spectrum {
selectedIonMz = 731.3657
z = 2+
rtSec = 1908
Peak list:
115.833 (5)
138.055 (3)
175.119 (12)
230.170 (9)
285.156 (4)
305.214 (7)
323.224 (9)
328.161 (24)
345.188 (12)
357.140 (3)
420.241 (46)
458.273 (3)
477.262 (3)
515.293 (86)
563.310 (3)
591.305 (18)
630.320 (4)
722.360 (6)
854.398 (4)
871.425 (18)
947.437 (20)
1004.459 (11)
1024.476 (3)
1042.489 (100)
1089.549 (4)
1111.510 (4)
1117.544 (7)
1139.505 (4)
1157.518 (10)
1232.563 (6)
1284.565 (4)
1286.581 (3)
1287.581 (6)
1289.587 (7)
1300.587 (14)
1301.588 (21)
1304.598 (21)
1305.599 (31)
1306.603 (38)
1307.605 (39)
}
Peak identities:
y(1) +R 175.119
y(3) +P[+15.9949]G 345.188
y(4) +L 458.273
y(5) +G 515.293
y(6) +D 630.320
y(9) +PGS 871.425
y(11) +GN 1042.489
b(1) +[+304.2071]-D 420.241
b(2) +G 477.262
b(3) +N 591.305
b(7) 947.437
b(8) +G 1004.459
b(9) +L 1117.544
y(3)-17 328.161
y(9)-17 854.398
y(11)-18 1024.476
a(3) 563.310
a(9) 1089.549
parent-18^2 722.360
internal-PGSD 357.140
cleaved tag 305.214
Plausible peptides:
- [+304.2071]-DGNPGSDGLP[+15.9949]GR (0.75)
Observed mass: 1460.717 Da

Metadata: The sample was sourced from Homo sapiens. Protease: trypsin. Instrument used: Orbitrap Exploris 480. Fragmentation used: HCD.